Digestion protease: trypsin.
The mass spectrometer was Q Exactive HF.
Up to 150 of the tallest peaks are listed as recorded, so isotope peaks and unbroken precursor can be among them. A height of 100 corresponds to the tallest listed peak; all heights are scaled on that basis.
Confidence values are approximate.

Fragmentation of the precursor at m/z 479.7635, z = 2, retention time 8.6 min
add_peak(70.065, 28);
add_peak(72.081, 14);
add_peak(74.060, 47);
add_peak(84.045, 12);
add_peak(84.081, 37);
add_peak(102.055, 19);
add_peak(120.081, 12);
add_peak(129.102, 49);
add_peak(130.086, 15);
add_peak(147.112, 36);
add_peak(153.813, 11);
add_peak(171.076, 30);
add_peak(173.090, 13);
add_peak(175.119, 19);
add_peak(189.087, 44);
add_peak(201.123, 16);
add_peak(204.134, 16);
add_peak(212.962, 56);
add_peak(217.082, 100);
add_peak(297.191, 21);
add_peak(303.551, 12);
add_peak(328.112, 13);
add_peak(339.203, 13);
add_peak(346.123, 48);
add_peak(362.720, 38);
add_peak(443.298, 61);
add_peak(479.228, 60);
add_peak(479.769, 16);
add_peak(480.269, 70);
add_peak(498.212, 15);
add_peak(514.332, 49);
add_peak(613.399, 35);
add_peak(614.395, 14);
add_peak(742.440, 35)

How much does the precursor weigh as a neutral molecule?
Taking the proton mass 1.00728 off the m/z and then multiplying by 2 gives 957.512 Da.

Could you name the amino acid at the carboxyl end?
It is lysine (K).

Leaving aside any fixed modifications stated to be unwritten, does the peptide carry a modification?
Negative.

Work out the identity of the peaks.
y1 +K	147.112
y4 +PAK	443.298
y5 +A	514.332
y6 +V	613.399
y7 +E	742.440
b2 +TD	217.082
b3 +E	346.123
y1-H2O	129.102
y1-NH3	130.086
y7-H2O^2+	362.720
b3-H2O	328.112
b5-H2O	498.212
a1	74.060
a2	189.087
int PAK	297.191
int VAPA	339.203
imm(P)	70.065
imm(V)	72.081
imm(E-H2O)	84.045
imm(K-NH3)	84.081
imm(E)	102.055

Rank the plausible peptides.
TDEVAPAKK [high, 99%]

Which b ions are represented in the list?
b2 and b3.

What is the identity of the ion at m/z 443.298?
At m/z 443.298 the ion is y4, which denotes the last 4 residues (PAKK), charge 1+.

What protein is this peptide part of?
ATP-citrate synthase (ACLY, Q32PF2), residues 461 to 469.